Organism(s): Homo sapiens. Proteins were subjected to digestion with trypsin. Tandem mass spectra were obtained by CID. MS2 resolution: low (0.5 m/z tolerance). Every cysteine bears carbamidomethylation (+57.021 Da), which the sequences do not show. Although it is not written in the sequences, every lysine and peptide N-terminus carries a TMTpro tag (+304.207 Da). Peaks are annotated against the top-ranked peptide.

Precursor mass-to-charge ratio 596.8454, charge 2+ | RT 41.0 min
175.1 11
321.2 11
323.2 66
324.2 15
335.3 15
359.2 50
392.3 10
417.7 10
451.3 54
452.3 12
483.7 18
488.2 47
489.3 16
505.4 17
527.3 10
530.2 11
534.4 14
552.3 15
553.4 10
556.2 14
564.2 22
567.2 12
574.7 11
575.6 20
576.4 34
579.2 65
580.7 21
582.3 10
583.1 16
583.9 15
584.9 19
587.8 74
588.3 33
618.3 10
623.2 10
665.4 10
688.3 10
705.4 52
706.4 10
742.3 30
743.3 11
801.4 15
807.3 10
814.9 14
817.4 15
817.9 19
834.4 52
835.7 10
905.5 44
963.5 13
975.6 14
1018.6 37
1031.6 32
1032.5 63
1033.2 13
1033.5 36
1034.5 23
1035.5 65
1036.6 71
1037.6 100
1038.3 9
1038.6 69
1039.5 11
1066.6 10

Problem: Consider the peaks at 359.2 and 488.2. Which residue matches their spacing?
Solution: The separation is 129.0, consistent with glutamate (E) at residue mass 129.0.

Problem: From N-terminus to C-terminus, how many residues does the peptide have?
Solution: It contains 8 residues.

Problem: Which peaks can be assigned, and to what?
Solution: 175.1 (y1 +R) | 359.2 (y3 +AL) | 488.2 (y4 +E) | 688.3 (y6 +AE) | 801.4 (y7 +L) | 392.3 (b1 +S) | 505.4 (b2 +L) | 576.4 (b3 +A) | 705.4 (b4 +E) | 834.4 (b5 +E) | 905.5 (b6 +A) | 1018.6 (b7 +L) | 587.8 (p-H2O 2+) | 489.3 (y4 isotope) | 706.4 (b4 isotope)

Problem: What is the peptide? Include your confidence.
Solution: SLAEEALR - secure